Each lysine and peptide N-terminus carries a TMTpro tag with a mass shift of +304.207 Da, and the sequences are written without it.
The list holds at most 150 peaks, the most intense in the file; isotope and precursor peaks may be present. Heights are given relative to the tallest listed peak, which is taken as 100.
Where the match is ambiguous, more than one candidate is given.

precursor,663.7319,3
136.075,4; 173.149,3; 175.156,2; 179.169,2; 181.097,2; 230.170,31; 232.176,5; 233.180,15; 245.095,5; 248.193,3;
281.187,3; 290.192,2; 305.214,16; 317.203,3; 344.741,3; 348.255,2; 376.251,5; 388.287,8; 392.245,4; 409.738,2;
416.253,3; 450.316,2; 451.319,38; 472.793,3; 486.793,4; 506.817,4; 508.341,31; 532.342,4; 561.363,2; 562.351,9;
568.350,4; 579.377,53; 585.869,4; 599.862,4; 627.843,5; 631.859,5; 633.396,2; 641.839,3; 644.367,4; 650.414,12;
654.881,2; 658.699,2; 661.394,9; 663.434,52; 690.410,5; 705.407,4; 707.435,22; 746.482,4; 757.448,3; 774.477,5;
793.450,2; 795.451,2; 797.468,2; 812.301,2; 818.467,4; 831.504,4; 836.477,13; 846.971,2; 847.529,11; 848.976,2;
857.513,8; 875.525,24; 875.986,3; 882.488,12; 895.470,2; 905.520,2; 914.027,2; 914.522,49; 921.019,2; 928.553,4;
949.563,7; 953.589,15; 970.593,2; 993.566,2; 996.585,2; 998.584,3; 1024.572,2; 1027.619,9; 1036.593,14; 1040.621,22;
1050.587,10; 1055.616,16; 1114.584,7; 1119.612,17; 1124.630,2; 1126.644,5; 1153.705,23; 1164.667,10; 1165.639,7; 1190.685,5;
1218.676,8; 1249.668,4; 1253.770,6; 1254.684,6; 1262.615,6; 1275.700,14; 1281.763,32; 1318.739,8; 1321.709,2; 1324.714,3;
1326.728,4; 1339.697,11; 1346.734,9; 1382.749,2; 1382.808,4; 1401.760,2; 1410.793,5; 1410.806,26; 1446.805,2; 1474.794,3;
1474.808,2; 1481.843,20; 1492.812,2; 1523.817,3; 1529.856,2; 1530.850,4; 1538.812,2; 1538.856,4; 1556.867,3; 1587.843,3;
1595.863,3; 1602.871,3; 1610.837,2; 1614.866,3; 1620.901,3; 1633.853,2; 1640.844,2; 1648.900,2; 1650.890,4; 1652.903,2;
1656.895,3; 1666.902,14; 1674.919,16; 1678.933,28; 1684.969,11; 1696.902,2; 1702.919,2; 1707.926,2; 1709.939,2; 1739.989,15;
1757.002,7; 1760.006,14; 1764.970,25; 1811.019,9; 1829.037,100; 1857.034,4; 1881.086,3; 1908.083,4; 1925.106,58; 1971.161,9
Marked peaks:
y3++	290.192
whole tag	305.214
b1	392.245
y5-H2O++	409.738
y1	451.319
y2	508.341
y3-H2O	561.363
y3-NH3	562.351
b5-H2O++	568.350
y3	579.377
y4-H2O	690.410
y5-H2O	818.467
y5	836.477
y6	949.563
b3	953.589
y7	1036.593
b4	1040.621
b5	1153.705
y8	1165.639
a6	1253.770
b6	1281.763
a7	1382.808
b7	1410.806
b8	1481.843
b9	1538.856
Interpretation: SKESLQEAGK
Probability: 0.99
Modified residues: only the fixed ones; Molecular formula: C68[13C]21H152N16[15N]6O27; Calculated monoisotopic mass: 1988.1724 Da; Mass error: +0.7 ppm; Matched intensity: 28%; Cleavages seen: 9 of 9; Protein match: Monocarboxylate transporter 1 (Slc16a1, P53986); Position in protein: 210-219; Organism: Mus musculus; Neutral mass: 1988.174 Da; Order not shown by the fragments: none

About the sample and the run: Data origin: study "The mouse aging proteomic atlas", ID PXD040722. Sample organism: Mus musculus. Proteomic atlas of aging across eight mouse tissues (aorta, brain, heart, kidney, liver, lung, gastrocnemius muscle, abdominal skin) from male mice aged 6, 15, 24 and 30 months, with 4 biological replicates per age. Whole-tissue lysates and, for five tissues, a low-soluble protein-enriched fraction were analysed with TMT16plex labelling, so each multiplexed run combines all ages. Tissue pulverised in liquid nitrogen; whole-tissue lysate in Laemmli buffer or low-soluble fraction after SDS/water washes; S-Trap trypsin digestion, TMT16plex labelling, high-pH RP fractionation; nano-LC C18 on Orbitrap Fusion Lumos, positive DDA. Sample conditions: strain: C57BL/6J; genotype: wild type; mixed in run: ages 6, 15, 24 and 30 months. Cleavage enzyme: trypsin. Instrument | Orbitrap Fusion Lumos.